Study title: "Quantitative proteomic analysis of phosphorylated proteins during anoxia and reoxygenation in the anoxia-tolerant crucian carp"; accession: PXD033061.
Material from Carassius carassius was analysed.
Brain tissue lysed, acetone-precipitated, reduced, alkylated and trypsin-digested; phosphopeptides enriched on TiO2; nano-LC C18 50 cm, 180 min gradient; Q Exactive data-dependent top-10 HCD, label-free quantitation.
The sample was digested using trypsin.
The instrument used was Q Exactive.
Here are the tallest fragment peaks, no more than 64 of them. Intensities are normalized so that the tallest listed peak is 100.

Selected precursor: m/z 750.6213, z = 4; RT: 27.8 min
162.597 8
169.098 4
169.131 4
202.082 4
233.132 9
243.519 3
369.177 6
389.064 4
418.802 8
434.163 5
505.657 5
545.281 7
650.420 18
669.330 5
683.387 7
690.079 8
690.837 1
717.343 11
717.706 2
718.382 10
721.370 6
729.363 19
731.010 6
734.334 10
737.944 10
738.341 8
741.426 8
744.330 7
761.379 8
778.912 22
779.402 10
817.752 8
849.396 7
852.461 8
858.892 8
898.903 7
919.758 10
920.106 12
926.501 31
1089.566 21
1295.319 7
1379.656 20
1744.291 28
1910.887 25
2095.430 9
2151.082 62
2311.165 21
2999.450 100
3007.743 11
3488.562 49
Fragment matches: [(741.426, "y6"), (926.501, "y8"), (1089.566, "y9"), (545.281, "y9++"), (778.912, "y14++"), (202.082, "b2"), (1910.887, "b19"), (852.461, "y7-NH3"), (721.370, "y13-H2O++"), (434.163, "b4-H2O"), (2999.450, "precursor")]
Shortlist:
  NSSYVHGGLDNNGKPAEAVYGQSEIHKK, possible, 60%
  something unlisted, possible, 40%
Measured neutral mass: 2998.456 Da